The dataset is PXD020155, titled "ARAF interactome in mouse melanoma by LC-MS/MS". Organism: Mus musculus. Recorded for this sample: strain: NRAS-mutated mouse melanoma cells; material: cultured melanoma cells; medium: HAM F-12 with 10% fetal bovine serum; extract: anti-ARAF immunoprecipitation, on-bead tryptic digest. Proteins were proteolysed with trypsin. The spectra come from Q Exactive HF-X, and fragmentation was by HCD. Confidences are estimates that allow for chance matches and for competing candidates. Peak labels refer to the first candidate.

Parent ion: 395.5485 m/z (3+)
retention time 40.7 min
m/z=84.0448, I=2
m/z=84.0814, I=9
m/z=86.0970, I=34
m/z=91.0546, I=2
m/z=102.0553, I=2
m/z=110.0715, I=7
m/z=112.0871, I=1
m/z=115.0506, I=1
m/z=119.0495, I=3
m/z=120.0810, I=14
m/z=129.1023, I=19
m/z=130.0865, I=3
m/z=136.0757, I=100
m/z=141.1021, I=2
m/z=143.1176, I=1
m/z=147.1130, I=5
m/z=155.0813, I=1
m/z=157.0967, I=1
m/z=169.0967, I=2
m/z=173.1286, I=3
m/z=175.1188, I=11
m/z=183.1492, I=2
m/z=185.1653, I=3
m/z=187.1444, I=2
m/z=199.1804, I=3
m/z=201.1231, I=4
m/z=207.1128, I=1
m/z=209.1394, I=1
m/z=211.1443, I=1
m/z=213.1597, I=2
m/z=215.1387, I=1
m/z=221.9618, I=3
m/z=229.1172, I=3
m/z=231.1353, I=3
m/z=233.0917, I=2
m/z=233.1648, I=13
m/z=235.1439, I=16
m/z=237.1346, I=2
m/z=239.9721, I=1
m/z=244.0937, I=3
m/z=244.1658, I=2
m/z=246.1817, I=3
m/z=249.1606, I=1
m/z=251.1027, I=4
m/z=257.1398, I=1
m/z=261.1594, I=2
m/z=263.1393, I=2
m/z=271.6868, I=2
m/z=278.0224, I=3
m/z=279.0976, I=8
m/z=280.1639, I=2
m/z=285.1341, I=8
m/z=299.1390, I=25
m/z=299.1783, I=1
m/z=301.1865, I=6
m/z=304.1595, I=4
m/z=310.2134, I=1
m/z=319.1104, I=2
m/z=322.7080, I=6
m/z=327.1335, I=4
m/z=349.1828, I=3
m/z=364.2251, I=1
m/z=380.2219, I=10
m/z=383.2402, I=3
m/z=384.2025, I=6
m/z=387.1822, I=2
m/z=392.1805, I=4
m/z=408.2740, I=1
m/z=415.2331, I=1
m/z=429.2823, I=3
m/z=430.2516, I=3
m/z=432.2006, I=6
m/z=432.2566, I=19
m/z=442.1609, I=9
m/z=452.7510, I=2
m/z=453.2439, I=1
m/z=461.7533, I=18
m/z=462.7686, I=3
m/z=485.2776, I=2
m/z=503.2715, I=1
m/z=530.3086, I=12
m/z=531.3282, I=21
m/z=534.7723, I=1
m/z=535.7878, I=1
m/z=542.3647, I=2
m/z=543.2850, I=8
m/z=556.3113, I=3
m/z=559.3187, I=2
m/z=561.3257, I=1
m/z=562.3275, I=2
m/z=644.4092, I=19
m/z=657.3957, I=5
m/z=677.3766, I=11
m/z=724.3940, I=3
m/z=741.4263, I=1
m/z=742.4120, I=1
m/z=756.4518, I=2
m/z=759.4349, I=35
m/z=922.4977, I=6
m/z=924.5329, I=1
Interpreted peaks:
ion	m/z
imm(E-18)	84.0448
imm(K-17)	84.0814
imm(L/I)	86.0970
imm(E)	102.0553
imm(R-17)	112.0871
imm(Y)	136.0757
y1	175.1188
internal LV-28	185.1653
internal DL-28	201.1231
internal LV	213.1597
internal DL	229.1172
a2	235.1439
internal YD-28	251.1027
b2	263.1393
internal YD	279.0976
internal YY-28	299.1390
y2	304.1595
y5^2	322.7080
internal YY	327.1335
y6^2	380.2219
internal YDL	392.1805
y3-17	415.2331
y3	432.2566
internal YYD	442.1609
y7-18^2	452.7510
y7-17^2	453.2439
y7^2	461.7533
y4	531.3282
y8-17^2	534.7723
y8^2	543.2850
y5	644.4092
y6-18	741.4263
y6-17	742.4120
y6	759.4349
y7	922.4977
Candidate: VYYDLVKER
Match probability: 99%
Modified residues: none | Chemical formula: C55H85N13O16 | Calculated mass: 1183.6237 Da | Precursor mass error: -0.0 ppm | Explained intensity: 64% | Bonds covered: 8 of 8 | Species: Mus musculus | Precursor neutral mass: 1183.624 Da
Likely also present: VGGEIKAPAVDIKGPK, 4+, precursor 395.49. Ions: y1 147.1130, b2 157.0967, y2 244.1658, y3 301.1865, y4 429.2823, y5 542.3647, y6 657.3957